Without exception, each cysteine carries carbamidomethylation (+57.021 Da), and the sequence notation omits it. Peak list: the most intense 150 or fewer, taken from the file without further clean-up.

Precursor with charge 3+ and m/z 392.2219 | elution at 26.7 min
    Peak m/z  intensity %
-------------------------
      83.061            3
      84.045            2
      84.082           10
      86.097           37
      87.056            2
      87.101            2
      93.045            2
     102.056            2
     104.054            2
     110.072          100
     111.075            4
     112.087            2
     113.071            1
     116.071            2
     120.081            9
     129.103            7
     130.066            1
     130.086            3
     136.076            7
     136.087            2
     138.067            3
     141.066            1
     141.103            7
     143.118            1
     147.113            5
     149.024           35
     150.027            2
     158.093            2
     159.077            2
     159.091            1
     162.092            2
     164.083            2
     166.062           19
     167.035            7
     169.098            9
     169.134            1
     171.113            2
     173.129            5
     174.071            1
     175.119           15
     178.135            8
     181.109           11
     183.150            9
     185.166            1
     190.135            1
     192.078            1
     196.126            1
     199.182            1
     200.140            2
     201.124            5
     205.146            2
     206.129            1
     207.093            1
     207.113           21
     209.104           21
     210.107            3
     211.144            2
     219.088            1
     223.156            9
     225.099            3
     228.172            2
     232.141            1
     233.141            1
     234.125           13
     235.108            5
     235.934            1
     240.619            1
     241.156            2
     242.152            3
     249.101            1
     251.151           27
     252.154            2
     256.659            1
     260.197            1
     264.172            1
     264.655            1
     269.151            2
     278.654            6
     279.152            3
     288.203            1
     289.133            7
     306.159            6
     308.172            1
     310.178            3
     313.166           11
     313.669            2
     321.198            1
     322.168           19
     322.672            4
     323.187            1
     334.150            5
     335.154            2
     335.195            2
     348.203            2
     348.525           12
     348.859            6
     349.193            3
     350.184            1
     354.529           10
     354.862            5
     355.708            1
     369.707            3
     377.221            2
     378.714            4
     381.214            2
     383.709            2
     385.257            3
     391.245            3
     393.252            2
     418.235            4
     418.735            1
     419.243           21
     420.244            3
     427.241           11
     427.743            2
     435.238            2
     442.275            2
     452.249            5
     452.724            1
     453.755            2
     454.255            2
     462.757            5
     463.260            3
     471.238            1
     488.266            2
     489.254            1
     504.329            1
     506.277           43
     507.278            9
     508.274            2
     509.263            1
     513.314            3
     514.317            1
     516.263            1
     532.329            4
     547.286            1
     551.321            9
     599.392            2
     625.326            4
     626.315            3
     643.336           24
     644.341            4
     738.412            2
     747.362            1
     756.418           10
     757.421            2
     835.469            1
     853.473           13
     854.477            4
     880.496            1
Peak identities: 86.097 is Imm-L/I, 87.101 is Imm-L/I M+1, 104.054 is Imm-M, 110.072 is Imm-H, 111.075 is Imm-H M+1, 112.087 is Imm-R-NH3, 141.103 is int. AP-CO, 158.093 is y1-NH3+, 169.098 is int. AP, 173.129 is int. SI-CO, 175.119 is y1+, 181.109 is int. HA-CO, 183.150 is int. PI-CO, 201.124 is int. SI, 209.104 is int. HA, 210.107 is int. HA M+1, 211.144 is int. PI, 223.156 is a2+, 225.099 is int. HS, 233.141 is b2-H2O+, 251.151 is b2+, 252.154 is b2+ M+1, 289.133 is y2-NH3+, 306.159 is y2+, 313.166 is y5-H2O++, 313.669 is y5-H2O++ M+1, 322.168 is y5++, 322.672 is y5++ M+1, 335.195 is b6++, 348.203 is int. PIH, 354.529 is y9+++, 354.862 is y9+++ M+1, 369.707 is b7-H2O++, 378.714 is b7++, 391.245 is a4+, 418.235 is y7-H2O++, 418.735 is y7-H2O++ M+1, 419.243 is b4+, 420.244 is b4+ M+1, 427.241 is y7++, 427.743 is y7++ M+1, 435.238 is int. PIHS, 453.755 is y8-H2O++, 454.255 is y8-H2O++ M+1, 462.757 is y8++, 463.260 is y8++ M+1, 488.266 is y4-H2O+, 489.254 is y4-NH3+, 504.329 is a5+, 506.277 is y4+, 507.278 is y4+ M+1, 532.329 is b5+, 625.326 is y5-H2O+, 626.315 is y5-NH3+, 643.336 is y5+, 644.341 is y5+ M+1, 738.412 is b7-H2O+, 756.418 is b7+, 757.421 is b7+ M+1, 835.469 is y7-H2O+, 853.473 is y7+, 854.477 is y7+ M+1
Sequence: LHAPIHSIMR (almost certain)
Elemental formula: C52H87N17O12S | Calculated monoisotopic mass: 1173.6441 Da | Error: -0.2 ppm | Explained intensity: 64% | Protein match: Sterol 14-alpha demethylase CYP51A (CYP51B, I1RBR4) | Protein positions: 370-379 | Precursor neutral mass: 1173.644 Da | Order taken from the database: none

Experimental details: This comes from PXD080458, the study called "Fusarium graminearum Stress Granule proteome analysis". Biological source: Fusarium graminearum. Recorded for this sample: extract: stress granule-enriched fraction. The peptides come from proteins digested with trypsin. The peptides were measured on Q Exactive.